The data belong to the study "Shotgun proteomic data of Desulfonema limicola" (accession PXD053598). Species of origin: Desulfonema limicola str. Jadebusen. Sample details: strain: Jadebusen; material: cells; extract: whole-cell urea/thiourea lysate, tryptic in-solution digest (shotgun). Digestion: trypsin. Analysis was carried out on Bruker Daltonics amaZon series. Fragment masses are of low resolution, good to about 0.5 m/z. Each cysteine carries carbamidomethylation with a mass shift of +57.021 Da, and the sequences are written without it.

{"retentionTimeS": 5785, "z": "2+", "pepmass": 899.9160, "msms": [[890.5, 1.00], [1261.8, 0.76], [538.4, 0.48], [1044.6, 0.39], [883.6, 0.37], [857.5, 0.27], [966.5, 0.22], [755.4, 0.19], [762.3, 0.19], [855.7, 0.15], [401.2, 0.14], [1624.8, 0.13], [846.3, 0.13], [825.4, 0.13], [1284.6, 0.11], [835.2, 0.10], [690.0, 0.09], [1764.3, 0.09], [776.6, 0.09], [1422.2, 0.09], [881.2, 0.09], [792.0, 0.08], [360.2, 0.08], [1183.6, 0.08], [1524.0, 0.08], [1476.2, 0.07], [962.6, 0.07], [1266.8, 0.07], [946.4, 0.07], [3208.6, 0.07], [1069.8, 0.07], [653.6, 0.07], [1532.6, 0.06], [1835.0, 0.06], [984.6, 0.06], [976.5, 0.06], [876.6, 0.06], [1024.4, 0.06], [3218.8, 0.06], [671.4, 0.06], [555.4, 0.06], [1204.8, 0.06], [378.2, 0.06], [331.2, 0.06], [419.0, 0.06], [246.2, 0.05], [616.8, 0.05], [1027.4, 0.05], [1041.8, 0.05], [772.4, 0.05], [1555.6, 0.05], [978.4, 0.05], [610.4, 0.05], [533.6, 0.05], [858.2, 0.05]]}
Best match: FKFDGCPNGCVASIAR (very high)
Modified residues: only the fixed ones
Precursor mass error: -6.5 ppm
Share of listed intensity explained: 53%
Cleavages seen: 9 of 15
Order not shown by the fragments: F1-K2, F3-D4, P7-N8, V11-I14
Annotated peaks: 246.2 (y2); 616.8 (y6); 776.6 (y7); 1044.6 (y10); 1204.8 (y11); 1261.8 (y12); 762.3 (y14(2+)); 538.4 (b4); 755.4 (b6); 966.5 (b8); 1183.6 (b10); 1624.8 (b15); 1027.4 (y10-NH3); 835.2 (b7-NH3); 890.5 (p-H2O(2+))